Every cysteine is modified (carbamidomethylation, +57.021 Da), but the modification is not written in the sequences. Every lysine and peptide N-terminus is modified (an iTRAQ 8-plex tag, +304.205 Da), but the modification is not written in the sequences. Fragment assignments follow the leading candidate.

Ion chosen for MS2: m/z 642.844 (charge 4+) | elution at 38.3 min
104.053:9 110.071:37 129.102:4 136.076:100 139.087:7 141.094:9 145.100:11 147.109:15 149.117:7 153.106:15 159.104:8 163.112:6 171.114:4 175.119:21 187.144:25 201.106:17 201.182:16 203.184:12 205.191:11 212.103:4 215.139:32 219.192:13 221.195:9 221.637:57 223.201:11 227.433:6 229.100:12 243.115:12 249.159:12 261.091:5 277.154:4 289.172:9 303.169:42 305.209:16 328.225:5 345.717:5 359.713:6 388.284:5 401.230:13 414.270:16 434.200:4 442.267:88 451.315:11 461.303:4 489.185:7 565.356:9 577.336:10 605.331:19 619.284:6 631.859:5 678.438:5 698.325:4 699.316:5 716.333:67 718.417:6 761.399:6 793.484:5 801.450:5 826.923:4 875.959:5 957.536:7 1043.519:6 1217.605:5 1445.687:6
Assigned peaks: 104.053 -> imm(M) | 110.071 -> imm(H) | 136.076 -> imm(Y) | 175.119 -> y1 | 187.144 -> IT-CO internal | 201.106 -> PM-CO internal | 212.103 -> PN internal | 215.139 -> IT internal | 221.637 -> b1++ | 229.100 -> PM internal | 249.159 -> YI-CO internal | 261.091 -> ME internal | 277.154 -> YI internal | 303.169 -> b2++ | 359.713 -> b3++ | 401.230 -> b4-H2O++ | 414.270 -> a1 | 434.200 -> y4 | 442.267 -> b1 | 489.185 -> PMME internal | 577.336 -> a2 | 605.331 -> b2 | 619.284 -> y6 | 698.325 -> y7-H2O | 699.316 -> y7-NH3 | 716.333 -> y7 | 718.417 -> b3 | 761.399 -> y11++ | 801.450 -> b4-H2O | 826.923 -> y12++
Candidate peptides:
  HYITPMMELKPNAGSDR (0.99)
Chemical formula: C98[13C]14H182N30[15N]2O32S2
Theoretical neutral mass: 2567.3450 Da
Intensity explained: 69%
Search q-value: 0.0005
Measured neutral mass: 2567.347 Da

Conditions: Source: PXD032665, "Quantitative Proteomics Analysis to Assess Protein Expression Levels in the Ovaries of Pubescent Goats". Organism(s): Capra hircus. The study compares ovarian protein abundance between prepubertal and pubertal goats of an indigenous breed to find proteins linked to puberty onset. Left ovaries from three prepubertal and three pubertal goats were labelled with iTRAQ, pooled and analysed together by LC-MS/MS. The sample: strain: Anhui white goat; material: ovary; itraq mix: prepubertal and pubertal ovaries. Proteins were digested with trypsin. The mass spectrometer was Q Exactive HF.